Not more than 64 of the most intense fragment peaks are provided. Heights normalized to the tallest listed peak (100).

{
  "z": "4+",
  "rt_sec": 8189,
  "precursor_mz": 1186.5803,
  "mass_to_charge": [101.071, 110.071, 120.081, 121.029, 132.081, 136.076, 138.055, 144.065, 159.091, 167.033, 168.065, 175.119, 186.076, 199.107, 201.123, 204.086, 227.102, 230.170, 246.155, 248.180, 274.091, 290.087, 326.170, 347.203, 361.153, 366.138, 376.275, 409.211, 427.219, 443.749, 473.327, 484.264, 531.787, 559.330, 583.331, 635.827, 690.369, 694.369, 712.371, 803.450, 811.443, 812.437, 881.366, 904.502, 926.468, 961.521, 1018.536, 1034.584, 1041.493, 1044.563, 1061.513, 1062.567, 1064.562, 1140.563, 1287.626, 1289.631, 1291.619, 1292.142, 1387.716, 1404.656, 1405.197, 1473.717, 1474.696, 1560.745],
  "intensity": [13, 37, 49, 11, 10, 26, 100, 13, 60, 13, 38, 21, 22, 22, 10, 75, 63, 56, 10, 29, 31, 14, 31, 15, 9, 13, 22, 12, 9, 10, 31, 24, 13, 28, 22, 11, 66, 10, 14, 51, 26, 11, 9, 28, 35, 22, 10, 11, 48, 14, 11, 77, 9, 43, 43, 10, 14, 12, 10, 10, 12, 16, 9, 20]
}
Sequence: [TMT6plex]-DTLMITGTPEVTC[Carbamidomethyl]VVVN[Deamidated]VGHDNPEVQFSWFVDDVEVHTAR
P(correct): 40%
Next best: [TMT6plex]-DTLMITGTPEVTC[Carbamidomethyl]VVVNVGHDN[Deamidated]PEVQFSWFVDDVEVHTAR (25%); [TMT6plex]-DTLMITGTPEVTC[Carbamidomethyl]VVVNVGHDNPEVQFSWFVDDVEVHTAR picked at isotope +1 (20%)
Matched peaks under the best match:
y1: 175.12
y2: 246.16
y3: 347.20
y4: 484.26
y5: 583.33
y6: 712.37
y7: 811.44
y8: 926.47
y9: 1041.49
y10: 1140.56
y11: 1287.63
y12: 1473.72
y13: 1560.75
b3: 559.33
b4: 690.37
b5: 803.45
b6: 904.50
b7: 961.52
b8: 1062.57
b11: 1387.72
b22^2+: 1292.14
b24^2+: 1405.20
y6-H2O: 694.37
b8-H2O: 1044.56
internal TP: 199.11
internal VT: 201.12
internal PE: 227.10
internal PEV: 326.17
internal VTC[Carbamidomethyl]: 361.15
internal TPEV: 427.22
imm Q: 101.07
imm H: 110.07
imm F: 120.08
imm W: 159.09
intact tag: 230.17

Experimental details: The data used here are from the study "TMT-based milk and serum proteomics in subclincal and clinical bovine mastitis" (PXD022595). Taxonomy: Bos taurus. Recorded for this sample: material: serum. The sample was digested using trypsin. The mass spectrometer used for acquisition was Q Exactive.